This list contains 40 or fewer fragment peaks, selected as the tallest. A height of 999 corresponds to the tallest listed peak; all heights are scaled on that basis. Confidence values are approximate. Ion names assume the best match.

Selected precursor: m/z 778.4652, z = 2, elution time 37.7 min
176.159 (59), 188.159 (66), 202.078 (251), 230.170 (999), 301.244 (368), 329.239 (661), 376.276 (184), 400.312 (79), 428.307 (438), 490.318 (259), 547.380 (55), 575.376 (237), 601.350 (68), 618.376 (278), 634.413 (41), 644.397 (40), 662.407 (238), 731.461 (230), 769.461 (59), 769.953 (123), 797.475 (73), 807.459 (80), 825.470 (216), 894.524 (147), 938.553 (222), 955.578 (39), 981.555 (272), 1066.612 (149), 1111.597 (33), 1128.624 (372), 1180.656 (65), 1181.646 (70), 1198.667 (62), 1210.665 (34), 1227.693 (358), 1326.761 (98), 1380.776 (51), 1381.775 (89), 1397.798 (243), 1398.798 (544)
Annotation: 376.276 [y1 +K(tmt)]; 490.318 [y2 +N]; 618.376 [y3 +Q]; 731.461 [y4 +L]; 894.524 [y5 +Y]; 981.555 [y6 +S]; 1128.624 [y7 +F]; 1227.693 [y8 +V]; 329.239 [b1 +(tmt)-V]; 428.307 [b2 +V]; 575.376 [b3 +F]; 662.407 [b4 +S]; 825.470 [b5 +Y]; 938.553 [b6 +L]; 1066.612 [b7 +Q]; 1180.656 [b8 +N]; 601.350 [y3-17]; 1111.597 [y7-17]; 1210.665 [y8-17]; 644.397 [b4-18]; 807.459 [b5-18]; 301.244 [a1]; 400.312 [a2]; 547.380 [a3]; 634.413 [a4]; 797.475 [a5]; 769.461 [precursor-18^2]; 769.953 [precursor-17^2]; 230.170 [cleaved tag]
Assignment: (tmt)-VVFSYLQNK(tmt) (99%)
Molecular formula: C68[13C]8H120N14[15N]2O18
Calculated mass: 1554.9176 Da
Precursor error: -1.1 ppm
Bonds covered: 8 of 8
Protein match: Large ribosomal subunit protein bL17 (rplQ, A0A0N0ZUD8)
Residues: 65-73
Residues whose order the peaks leave open: none

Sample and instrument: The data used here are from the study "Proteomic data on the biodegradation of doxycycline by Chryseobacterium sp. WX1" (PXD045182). Source species: Chryseobacterium sp. P567. Sample conditions: strain: WX1; material: cells; time: 24 h; medium: doxycycline degradation medium. The proteins underwent trypsin digestion. Precursors were fragmented using HCD; instrument: Orbitrap Exploris 480.